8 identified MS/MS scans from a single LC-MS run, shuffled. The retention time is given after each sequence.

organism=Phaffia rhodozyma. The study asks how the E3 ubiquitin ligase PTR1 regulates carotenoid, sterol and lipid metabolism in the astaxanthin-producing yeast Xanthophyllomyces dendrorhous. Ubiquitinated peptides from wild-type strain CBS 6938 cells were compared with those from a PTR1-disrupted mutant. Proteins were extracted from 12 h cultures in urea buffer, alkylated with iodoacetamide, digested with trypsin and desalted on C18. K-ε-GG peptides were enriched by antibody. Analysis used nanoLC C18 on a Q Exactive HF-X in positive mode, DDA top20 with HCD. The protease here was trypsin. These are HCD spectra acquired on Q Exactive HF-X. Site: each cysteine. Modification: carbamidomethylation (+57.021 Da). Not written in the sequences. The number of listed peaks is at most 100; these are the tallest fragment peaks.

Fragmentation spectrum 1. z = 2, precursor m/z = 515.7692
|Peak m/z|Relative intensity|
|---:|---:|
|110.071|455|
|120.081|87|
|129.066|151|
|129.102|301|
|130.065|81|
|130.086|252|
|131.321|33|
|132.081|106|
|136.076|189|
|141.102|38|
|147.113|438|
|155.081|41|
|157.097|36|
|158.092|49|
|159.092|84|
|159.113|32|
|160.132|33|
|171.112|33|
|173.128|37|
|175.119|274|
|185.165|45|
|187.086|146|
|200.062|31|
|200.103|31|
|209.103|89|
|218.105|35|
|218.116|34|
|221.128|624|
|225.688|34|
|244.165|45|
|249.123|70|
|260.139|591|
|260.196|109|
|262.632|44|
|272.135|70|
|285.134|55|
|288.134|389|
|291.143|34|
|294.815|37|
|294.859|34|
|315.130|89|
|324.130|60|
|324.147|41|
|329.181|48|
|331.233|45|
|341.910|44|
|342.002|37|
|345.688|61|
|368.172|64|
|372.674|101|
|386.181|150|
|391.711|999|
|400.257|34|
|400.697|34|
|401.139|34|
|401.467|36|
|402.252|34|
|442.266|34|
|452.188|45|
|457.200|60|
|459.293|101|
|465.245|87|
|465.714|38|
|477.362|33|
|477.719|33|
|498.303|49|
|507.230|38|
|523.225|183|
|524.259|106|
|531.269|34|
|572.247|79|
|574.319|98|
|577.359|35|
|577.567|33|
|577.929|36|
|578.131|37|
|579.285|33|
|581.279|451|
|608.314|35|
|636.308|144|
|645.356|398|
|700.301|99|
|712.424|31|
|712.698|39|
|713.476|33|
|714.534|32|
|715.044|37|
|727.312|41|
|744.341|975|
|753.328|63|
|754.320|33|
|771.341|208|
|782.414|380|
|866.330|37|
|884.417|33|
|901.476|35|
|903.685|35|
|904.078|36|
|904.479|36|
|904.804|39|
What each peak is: 147.11 y1; 260.20 y2; 331.23 y3; 459.29 y4; 574.32 y5; 645.36 y6; 782.41 y7; 391.71 y7^2+; 465.25 y8^2+; 249.12 b2; 386.18 b3; 572.25 b5; 700.30 b6; 771.34 b7; 884.42 b8; 129.10 y1-H2O; 130.09 y1-NH3; 442.27 y4-NH3; 368.17 b3-H2O; 753.33 b7-H2O; 754.32 b7-NH3; 221.13 a2; 200.10 int QA; 209.10 int HA; 285.13 int FH; 315.13 int ADQ; 324.13 int HAD; 452.19 int HADQ; 110.07 Imm-H; 120.08 Imm-F
Assignment: TFHADQAIK
Confidence: near certain, 99%
tR = 25.1 min

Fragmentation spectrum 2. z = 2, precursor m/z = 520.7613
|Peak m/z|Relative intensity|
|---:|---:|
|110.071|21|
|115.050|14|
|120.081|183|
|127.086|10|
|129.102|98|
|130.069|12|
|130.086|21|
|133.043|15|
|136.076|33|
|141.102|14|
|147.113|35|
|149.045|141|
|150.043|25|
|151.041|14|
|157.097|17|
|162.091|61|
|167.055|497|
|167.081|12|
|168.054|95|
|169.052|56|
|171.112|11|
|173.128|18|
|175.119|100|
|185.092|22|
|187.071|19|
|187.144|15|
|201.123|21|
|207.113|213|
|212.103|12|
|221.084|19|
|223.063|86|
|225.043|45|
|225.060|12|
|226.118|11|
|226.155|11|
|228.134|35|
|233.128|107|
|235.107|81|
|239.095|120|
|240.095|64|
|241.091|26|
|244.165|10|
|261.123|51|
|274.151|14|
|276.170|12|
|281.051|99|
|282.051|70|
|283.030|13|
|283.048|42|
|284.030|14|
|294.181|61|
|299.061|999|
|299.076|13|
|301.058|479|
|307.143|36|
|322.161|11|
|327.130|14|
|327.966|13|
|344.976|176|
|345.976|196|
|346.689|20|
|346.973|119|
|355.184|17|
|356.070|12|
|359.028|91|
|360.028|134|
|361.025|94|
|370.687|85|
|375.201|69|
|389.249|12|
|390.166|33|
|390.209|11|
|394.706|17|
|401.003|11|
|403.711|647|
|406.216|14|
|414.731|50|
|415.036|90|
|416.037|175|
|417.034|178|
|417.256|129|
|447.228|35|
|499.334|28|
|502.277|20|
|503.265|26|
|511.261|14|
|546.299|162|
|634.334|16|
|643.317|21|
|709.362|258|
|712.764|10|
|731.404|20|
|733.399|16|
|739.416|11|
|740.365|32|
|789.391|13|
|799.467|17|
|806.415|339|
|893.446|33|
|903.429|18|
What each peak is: 175.12 y1; 417.26 y2; 546.30 y3; 709.36 y4; 355.18 y4^2+; 806.42 y5; 403.71 y5^2+; 893.45 y6; 447.23 y6^2+; 235.11 b2; 789.39 y5-NH3; 394.71 y5-H2O^2+; 207.11 a2; 390.17 int PYE; 120.08 Imm-F; 136.08 Imm-Y
Assignment: FSPYEK[+114.0429]R
Confidence: near certain, 99%
tR = 21.2 min

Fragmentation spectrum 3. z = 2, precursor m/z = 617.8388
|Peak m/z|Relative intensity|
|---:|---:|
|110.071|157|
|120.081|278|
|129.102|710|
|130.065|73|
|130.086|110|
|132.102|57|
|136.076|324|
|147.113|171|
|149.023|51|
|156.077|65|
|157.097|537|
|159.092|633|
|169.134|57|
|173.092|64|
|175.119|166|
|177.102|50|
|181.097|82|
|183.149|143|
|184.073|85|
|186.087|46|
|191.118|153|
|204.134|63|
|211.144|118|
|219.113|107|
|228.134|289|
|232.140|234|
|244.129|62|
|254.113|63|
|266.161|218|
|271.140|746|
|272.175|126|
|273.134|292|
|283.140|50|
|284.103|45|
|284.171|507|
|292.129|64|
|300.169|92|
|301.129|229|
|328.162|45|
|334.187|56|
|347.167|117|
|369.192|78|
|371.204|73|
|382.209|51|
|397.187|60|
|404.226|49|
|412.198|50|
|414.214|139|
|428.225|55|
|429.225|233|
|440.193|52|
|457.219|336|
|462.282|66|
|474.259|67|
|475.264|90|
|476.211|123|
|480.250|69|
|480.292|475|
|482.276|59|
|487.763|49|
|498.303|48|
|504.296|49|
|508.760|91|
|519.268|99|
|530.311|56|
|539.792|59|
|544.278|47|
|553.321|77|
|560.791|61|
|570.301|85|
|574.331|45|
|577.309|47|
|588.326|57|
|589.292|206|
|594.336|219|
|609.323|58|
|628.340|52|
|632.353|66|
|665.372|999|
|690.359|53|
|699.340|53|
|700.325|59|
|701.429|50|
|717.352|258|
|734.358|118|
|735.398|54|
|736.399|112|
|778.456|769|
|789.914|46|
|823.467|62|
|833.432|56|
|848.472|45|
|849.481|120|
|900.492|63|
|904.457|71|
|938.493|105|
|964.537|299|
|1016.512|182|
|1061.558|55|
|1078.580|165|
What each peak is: 147.11 y1; 284.17 y2; 480.29 y4; 594.34 y5; 665.37 y6; 778.46 y7; 964.54 y8; 1078.58 y9; 539.79 y9^2+; 157.10 b1; 271.14 b2; 457.22 b3; 570.30 b4; 130.09 y1-NH3; 266.16 y2-H2O; 462.28 y4-H2O; 577.31 y5-NH3; 474.26 y8-NH3^2+; 1061.56 y9-NH3; 254.11 b2-NH3; 440.19 b3-NH3; 129.10 a1; 429.23 a3; 609.32 precursor-NH3^2+; 186.09 int AN; 272.18 int WI-CO; 273.13 int NW-CO; 283.14 int ANP; 300.17 int WI; 301.13 int NW; 334.19 int PVH; 371.20 int WIA; 382.21 int ANPV; 414.21 int NWI; 110.07 Imm-H; 159.09 Imm-W
Assignment: [+43.0058]-INWIANPVHK
Confidence: very likely, 85%
tR = 83.0 min

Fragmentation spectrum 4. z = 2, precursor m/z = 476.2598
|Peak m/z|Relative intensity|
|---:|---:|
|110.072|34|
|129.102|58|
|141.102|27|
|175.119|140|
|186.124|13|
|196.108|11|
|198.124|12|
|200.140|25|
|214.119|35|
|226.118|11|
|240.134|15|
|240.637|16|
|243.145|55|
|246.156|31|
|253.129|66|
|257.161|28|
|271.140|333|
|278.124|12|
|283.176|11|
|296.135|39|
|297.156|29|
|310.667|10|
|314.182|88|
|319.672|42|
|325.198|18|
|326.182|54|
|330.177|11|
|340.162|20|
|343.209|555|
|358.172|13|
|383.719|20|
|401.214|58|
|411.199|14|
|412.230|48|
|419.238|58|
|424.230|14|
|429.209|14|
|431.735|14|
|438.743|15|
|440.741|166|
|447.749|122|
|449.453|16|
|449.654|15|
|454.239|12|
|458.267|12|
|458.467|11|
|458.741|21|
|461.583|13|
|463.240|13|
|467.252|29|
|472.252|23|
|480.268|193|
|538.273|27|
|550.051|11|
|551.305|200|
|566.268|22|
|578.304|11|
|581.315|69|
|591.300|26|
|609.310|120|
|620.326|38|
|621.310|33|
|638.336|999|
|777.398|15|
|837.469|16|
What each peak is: 175.12 y1; 246.16 y2; 343.21 y3; 480.27 y4; 240.64 y4^2+; 551.31 y5; 638.34 y6; 319.67 y6^2+; 440.74 y7^2+; 314.18 b2; 401.21 b3; 472.25 b4; 609.31 b5; 777.40 b7; 325.20 y3-H2O; 326.18 y3-NH3; 463.24 y4-NH3; 620.33 y6-H2O; 621.31 y6-NH3; 310.67 y6-H2O^2+; 431.74 y7-H2O^2+; 297.16 b2-NH3; 454.24 b4-H2O; 591.30 b5-H2O; 581.32 a5; 467.25 precursor-H2O^2+; 278.12 int SAH-H2O; 296.14 int SAH; 330.18 int K[+114.0429]S; 538.27 int K[+114.0429]SAH; 110.07 Imm-H
Assignment: AK[+114.0429]SAHPAR
Confidence: near certain, 99%
tR = 6.7 min

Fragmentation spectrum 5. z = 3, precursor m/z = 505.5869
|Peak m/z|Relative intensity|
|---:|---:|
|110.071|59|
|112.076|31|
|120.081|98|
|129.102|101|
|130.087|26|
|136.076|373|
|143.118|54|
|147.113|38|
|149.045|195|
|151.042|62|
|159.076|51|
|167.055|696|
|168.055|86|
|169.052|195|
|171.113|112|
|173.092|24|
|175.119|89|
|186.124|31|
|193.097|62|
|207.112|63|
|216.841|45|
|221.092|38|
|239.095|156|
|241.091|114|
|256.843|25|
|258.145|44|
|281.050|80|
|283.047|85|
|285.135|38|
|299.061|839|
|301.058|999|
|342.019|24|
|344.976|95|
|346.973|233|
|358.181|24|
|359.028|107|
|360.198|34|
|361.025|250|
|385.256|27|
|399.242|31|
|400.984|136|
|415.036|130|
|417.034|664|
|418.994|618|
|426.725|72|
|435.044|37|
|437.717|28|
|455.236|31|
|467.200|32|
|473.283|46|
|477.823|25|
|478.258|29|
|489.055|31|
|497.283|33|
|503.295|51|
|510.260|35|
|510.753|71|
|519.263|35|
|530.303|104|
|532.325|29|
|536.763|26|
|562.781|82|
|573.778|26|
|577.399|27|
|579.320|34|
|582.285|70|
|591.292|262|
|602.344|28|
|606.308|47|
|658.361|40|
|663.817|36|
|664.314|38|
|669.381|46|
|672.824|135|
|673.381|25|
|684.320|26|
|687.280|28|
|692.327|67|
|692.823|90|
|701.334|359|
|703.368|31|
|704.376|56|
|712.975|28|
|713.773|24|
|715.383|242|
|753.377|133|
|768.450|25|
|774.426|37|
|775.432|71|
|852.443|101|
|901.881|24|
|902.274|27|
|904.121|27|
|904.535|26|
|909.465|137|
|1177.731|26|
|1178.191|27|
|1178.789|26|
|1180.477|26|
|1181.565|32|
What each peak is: 175.12 y1; 360.20 y3; 473.28 y4; 530.30 y5; 658.36 y6; 715.38 y7; 852.44 y8; 426.73 y8^2+; 909.47 y9; 455.24 y9^2+; 519.26 y10^2+; 562.78 y11^2+; 1181.57 y12; 591.29 y12^2+; 672.82 y13^2+; 701.33 y14^2+; 171.11 b2; 510.75 y10-NH3^2+; 582.29 y12-H2O^2+; 663.82 y13-H2O^2+; 664.31 y13-NH3^2+; 692.33 y14-H2O^2+; 692.82 y14-NH3^2+; 143.12 a2; 110.07 Imm-H; 136.08 Imm-Y
Assignment: IGYGSQGHGQGLNAR
Confidence: near certain, 99%
tR = 26.4 min

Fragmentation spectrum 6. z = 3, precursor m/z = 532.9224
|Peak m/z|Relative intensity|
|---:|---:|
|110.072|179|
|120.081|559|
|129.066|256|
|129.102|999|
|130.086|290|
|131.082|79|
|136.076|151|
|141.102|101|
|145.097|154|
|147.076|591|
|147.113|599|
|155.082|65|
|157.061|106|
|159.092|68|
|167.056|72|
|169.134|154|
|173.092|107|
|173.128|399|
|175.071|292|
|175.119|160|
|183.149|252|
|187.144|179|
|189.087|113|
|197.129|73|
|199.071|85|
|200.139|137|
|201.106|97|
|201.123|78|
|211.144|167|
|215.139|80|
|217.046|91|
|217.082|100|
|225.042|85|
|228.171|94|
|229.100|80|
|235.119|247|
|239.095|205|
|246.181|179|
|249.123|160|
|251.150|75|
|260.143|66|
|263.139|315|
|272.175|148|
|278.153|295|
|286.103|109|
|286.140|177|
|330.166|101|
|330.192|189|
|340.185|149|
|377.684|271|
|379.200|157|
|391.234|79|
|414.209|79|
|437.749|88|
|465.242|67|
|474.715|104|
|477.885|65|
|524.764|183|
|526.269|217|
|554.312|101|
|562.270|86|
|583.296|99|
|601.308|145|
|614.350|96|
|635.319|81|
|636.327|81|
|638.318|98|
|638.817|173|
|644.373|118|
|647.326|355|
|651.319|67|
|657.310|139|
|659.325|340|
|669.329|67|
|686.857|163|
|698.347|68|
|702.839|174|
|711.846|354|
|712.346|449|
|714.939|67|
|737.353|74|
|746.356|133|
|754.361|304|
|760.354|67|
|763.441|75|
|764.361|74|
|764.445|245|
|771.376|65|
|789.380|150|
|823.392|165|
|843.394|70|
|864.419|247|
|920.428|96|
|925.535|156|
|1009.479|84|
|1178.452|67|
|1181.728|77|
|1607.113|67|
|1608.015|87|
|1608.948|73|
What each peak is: 147.11 y1; 278.15 y2; 379.20 y3; 526.27 y4; 657.31 y5; 754.36 y6; 377.68 y6^2+; 1009.48 y9; 583.30 y10^2+; 647.33 y11^2+; 711.85 y12^2+; 175.07 b2; 843.39 b8; 129.10 y1-H2O; 130.09 y1-NH3; 260.14 y2-H2O; 638.32 y11-H2O^2+; 638.82 y11-NH3^2+; 702.84 y12-H2O^2+; 746.36 y13-H2O^2+; 157.06 b2-H2O; 286.10 b3-H2O; 147.08 a2; 414.21 int EQR; 120.08 Imm-F; 712.35 y12^2+ iso1
Assignment: SSEQRPGTPMFTMK
Confidence: near certain, 99%
tR = 49.6 min

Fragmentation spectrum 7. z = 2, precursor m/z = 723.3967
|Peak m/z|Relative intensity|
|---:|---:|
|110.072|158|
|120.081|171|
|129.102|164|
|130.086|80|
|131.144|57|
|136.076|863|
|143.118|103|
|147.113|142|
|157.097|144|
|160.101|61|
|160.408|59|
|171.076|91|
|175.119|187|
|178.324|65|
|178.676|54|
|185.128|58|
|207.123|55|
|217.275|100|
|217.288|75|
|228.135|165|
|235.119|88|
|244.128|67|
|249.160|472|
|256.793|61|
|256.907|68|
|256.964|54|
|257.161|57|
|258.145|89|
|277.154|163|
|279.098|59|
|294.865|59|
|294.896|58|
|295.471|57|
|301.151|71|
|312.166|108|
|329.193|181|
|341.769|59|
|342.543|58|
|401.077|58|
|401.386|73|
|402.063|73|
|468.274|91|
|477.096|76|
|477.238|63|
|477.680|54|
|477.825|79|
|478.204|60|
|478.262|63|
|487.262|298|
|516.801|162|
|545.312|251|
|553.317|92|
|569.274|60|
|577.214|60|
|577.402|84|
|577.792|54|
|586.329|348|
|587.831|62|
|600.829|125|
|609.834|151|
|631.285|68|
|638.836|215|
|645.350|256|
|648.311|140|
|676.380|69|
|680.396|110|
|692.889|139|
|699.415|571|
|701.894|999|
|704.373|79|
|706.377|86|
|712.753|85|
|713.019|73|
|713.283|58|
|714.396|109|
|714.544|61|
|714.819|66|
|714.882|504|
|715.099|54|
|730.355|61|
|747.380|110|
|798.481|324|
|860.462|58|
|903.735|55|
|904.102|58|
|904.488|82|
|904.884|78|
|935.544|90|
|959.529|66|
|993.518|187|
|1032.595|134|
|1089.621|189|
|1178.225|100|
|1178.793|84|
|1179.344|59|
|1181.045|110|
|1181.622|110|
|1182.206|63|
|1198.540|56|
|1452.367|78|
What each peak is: 175.12 y1; 329.19 y3; 487.26 y5; 586.33 y6; 699.42 y7; 798.48 y8; 935.54 y9; 468.27 y9^2+; 1032.60 y10; 516.80 y10^2+; 1089.62 y11; 545.31 y11^2+; 609.83 y12^2+; 645.35 y13^2+; 157.10 b1; 228.14 b2; 648.31 b6; 747.38 b7; 860.46 b8; 959.53 b9; 312.17 y3-NH3; 600.83 y12-H2O^2+; 129.10 a1; 714.40 precursor-H2O^2+; 714.88 precursor-NH3^2+; 258.15 int VGT; 110.07 Imm-H
Assignment: [+43.0058]-LAEGPHVIVGTPGR
Confidence: very likely, 85%
tR = 68.5 min

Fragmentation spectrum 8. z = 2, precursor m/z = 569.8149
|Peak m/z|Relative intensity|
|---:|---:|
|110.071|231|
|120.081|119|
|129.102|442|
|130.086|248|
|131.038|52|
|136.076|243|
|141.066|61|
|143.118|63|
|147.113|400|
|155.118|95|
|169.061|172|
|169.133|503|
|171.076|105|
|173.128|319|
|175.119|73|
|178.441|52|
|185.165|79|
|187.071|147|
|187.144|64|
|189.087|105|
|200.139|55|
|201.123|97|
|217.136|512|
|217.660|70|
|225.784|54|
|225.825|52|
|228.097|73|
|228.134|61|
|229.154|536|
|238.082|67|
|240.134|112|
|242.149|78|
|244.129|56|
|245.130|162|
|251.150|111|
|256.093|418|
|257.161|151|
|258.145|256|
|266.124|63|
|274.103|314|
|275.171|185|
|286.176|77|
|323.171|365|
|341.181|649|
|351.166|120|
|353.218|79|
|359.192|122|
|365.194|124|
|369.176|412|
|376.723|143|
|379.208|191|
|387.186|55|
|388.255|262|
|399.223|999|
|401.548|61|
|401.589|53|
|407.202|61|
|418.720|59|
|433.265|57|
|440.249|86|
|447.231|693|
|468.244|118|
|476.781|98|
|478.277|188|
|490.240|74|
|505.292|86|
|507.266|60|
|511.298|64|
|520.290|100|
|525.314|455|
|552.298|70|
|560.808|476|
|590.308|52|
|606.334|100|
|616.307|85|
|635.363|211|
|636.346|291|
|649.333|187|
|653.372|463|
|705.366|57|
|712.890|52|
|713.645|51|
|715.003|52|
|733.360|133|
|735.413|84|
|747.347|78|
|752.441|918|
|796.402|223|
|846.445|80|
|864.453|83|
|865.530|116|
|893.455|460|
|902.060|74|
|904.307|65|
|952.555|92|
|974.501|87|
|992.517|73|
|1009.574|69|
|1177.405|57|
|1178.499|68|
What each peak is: 147.11 y1; 275.17 y2; 388.26 y3; 525.31 y4; 653.37 y5; 752.44 y6; 376.72 y6^2+; 865.53 y7; 433.27 y7^2+; 952.56 y8; 476.78 y8^2+; 1009.57 y9; 505.29 y9^2+; 187.07 b2; 274.10 b3; 387.19 b4; 864.45 b8; 992.52 b9; 129.10 y1-H2O; 130.09 y1-NH3; 257.16 y2-H2O; 258.15 y2-NH3; 636.35 y5-NH3; 735.41 y6-NH3; 169.06 b2-H2O; 256.09 b3-H2O; 369.18 b4-H2O; 468.24 b5-H2O; 733.36 b7-H2O; 846.45 b8-H2O; 974.50 b9-H2O; 359.19 a4; 560.81 precursor-H2O^2+; 365.19 int VQH; 379.21 int QHL; 478.28 int IVQH; 507.27 int QHLQ; 110.07 Imm-H
Assignment: EGSIVQHLQK
Confidence: near certain, 99%
tR = 54.6 min